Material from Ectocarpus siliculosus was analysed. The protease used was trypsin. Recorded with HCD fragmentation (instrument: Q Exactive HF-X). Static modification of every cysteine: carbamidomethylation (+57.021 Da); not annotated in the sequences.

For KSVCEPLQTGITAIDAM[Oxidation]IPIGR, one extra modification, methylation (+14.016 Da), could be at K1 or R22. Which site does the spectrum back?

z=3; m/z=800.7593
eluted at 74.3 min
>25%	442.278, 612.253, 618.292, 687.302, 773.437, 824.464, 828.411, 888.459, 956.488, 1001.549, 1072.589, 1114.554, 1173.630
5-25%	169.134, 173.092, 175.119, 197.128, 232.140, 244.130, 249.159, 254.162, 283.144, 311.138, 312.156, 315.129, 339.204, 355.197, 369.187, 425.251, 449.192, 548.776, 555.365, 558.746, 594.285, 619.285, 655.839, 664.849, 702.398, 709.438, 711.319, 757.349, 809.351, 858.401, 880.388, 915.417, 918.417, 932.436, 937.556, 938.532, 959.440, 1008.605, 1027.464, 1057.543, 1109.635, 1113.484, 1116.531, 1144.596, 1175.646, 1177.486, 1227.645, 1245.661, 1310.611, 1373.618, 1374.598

The site is K1, and the peptide is written K[Methyl]SVCEPLQTGITAIDAM[Oxidation]IPIGR. Compatible with y4 at 442.278, y8 at 888.459 and y9 at 1001.549: K1. Not compatible: R22.

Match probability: 0.99
Matched peaks:
y4	442.278
y8	888.459
y9	1001.549
y7	773.437
b10	1114.554
y11	1173.630
b5	618.292
y10	1072.589
y8-CH4SO	824.464
b8	956.488
b10-H2O++	548.776
y11-CH4SO	1109.635
b11	1227.645
y5	555.365
y7-CH4SO	709.438
y6	702.398
b12++	664.849
y1	175.119
b12-H2O++	655.839
b9	1057.543
y2	232.140
int. PLQ	339.204
int. TA	173.092
y4-NH3	425.251